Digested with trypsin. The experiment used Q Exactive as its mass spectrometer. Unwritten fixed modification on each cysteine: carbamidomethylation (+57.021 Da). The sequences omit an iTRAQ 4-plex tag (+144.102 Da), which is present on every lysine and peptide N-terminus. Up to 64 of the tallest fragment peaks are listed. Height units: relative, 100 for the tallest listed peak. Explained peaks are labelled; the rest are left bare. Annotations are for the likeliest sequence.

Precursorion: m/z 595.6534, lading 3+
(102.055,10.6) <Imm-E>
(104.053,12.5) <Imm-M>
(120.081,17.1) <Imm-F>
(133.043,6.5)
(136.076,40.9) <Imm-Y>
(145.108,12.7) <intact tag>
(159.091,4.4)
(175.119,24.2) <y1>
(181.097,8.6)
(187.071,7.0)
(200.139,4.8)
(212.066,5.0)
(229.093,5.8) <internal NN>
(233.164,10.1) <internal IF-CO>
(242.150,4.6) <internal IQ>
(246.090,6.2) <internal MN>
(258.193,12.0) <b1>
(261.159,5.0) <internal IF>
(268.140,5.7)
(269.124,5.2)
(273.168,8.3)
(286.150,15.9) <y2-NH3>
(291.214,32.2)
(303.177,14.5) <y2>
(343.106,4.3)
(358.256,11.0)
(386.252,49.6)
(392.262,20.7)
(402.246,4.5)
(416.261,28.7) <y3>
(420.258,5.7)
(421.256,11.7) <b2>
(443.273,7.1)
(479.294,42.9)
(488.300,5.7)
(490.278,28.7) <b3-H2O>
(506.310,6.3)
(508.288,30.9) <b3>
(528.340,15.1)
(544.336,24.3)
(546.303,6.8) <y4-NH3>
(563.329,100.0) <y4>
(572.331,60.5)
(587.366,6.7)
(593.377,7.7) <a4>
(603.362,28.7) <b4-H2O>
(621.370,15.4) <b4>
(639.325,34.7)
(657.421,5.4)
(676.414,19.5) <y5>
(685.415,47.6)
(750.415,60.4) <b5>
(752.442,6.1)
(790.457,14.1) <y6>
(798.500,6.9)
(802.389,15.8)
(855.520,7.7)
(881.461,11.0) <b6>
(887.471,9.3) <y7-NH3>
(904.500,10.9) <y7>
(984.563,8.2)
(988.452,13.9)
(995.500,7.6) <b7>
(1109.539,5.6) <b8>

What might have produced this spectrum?
IYSLEMNNIFIQR
Confidence in the match: 0.99
Lower-ranked matches: none close

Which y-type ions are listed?
y1, y2, y3, y4, y5, y6 and y7.